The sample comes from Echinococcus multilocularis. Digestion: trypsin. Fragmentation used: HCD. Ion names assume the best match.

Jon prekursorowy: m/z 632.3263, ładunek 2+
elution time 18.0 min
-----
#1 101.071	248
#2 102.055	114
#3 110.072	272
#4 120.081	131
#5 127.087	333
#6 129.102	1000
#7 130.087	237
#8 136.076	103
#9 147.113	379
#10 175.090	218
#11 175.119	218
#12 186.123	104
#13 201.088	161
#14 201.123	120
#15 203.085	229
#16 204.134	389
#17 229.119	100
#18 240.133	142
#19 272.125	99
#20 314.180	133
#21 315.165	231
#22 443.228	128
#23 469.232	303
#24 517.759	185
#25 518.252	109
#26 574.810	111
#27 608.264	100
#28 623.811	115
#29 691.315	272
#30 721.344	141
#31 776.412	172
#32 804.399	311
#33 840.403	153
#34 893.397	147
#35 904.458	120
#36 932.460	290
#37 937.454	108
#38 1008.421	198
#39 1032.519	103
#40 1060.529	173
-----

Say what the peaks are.
- y1, 147.113
- y2, 204.134
- y10++, 574.810
- b6, 691.315
- b7, 804.399
- b8, 932.460
- y1-H2O, 129.102
- y1-NH3, 130.087
- y2-H2O, 186.123
- y3-H2O, 314.180
- y3-NH3, 315.165
- y4-NH3, 443.228
- a8, 904.458
- prec-NH3++, 623.811
- imm(Q), 101.071
- imm(F), 120.081

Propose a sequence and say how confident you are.
DRGNTFLQQGK
Est. probability: 99%
Likely also present: EKDGDLC[Carbamidomethyl]C[Carbamidomethyl]LR (2+), giving y1 175.119, y4 608.264, y5 721.344, y7 893.397, y8 1008.421